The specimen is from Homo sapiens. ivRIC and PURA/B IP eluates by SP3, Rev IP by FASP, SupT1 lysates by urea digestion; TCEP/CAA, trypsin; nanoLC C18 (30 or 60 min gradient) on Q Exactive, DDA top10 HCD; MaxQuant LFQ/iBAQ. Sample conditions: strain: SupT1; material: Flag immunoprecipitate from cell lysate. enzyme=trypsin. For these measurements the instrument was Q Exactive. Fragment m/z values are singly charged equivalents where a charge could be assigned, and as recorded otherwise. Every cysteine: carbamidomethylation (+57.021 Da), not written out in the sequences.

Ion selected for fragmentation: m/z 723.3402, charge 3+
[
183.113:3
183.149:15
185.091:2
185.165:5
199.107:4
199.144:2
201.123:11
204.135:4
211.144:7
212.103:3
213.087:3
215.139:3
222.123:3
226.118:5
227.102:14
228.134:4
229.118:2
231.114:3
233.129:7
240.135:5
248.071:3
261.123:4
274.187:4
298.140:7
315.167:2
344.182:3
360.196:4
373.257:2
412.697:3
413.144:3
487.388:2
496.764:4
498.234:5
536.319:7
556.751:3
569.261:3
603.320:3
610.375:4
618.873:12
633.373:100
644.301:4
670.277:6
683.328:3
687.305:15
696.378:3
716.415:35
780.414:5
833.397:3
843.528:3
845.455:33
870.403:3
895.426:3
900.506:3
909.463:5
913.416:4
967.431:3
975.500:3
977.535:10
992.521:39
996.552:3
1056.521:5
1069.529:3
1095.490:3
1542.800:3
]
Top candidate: [Carbamyl]-EKDRDPEAQFEM[Oxidation]PYVVR 65%; or none of these 35%
Ions assigned: 274.187 -> y2+ | 373.257 -> y3+ | 536.319 -> y4+ | 633.373 -> y5+ | 780.414 -> y6+ | 909.463 -> y7+ | 1056.521 -> y8+ | 687.305 -> b5+ | 913.416 -> b7+ | 556.751 -> b9++ | 716.415 -> y6-CH4SO+ | 845.455 -> y7-CH4SO+ | 992.521 -> y8-CH4SO+ | 670.277 -> b5-NH3+ | 298.140 -> int PEA | 498.234 -> int RDPE